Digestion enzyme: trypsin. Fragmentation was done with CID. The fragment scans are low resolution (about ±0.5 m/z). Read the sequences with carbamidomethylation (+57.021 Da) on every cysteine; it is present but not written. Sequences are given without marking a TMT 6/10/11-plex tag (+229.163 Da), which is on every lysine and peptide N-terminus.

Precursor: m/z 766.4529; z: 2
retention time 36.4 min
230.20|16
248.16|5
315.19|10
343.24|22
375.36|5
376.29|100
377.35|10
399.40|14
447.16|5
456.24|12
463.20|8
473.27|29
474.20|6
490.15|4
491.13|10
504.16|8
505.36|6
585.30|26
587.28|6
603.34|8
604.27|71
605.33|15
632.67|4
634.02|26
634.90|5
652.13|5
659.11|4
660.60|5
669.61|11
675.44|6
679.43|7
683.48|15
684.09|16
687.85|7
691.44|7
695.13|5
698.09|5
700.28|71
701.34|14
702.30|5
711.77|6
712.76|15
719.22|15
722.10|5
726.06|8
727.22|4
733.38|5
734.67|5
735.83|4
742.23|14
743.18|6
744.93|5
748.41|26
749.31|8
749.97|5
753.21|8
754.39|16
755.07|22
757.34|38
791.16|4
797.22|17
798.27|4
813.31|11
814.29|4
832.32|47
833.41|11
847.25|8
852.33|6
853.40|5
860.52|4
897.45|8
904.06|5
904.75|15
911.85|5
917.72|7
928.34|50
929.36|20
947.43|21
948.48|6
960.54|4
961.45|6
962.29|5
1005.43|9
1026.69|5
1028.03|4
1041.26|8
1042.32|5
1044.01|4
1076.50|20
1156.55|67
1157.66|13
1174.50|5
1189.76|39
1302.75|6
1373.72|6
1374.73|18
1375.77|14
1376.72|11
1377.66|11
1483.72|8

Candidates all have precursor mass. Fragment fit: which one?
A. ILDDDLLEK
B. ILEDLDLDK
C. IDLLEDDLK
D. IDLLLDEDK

The answer is B. Compare the matched b and y ions: 9 for A, 17 for B, 11 for C and 10 for D.

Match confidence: 99%
Fragment annotation:
376.29 → y_1
604.27 → y_3
700.28 → b_4
1156.55 → b_8
928.34 → b_6
832.32 → y_5
1189.76 → y_8
757.34 → p-18^2+
473.27 → y_2-18
585.30 → b_3
343.24 → b_1
947.43 → y_6
929.36 → b_6 isotope
1076.50 → y_7
719.22 → y_4
605.33 → y_3 isotope
701.34 → b_4 isotope
1157.66 → b_8 isotope
456.24 → b_2
833.41 → y_5 isotope
813.31 → b_5
377.35 → y_1 isotope
315.19 → a_1
491.13 → y_2
587.28 → y_3-17
948.48 → y_6 isotope